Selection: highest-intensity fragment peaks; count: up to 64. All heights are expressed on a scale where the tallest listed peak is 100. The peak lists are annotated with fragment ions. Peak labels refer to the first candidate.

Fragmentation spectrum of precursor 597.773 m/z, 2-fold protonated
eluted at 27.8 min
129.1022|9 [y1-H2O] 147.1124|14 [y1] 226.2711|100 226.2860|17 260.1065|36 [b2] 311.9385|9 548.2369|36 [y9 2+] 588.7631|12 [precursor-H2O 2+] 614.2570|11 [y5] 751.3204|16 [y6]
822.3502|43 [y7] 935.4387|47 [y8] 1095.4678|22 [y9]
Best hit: VC[+57.0215]LAHGVC[+57.0215]EK with a sodium ion in place of a proton (+21.982 Da) (unlocalised) (very likely)
From protein: isoleucine--tRNA ligase (CHLRE_16g651750v5, A8J9F3); Location: 358-367; Neutral mass: 1193.531 Da

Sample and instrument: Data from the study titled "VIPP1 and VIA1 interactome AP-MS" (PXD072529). Species listed for the study: Synechocystis sp. PCC 6803 and Chlamydomonas reinhardtii. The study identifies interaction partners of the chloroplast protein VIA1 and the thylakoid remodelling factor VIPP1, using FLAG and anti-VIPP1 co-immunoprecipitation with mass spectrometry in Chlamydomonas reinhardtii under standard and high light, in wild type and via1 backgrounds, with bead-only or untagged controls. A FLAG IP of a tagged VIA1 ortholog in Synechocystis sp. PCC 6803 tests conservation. Conditions of this sample: extract: co-immunoprecipitation eluate, in-gel trypsin digest. The enzyme used for digestion was trypsin. Fragmentation by HCD.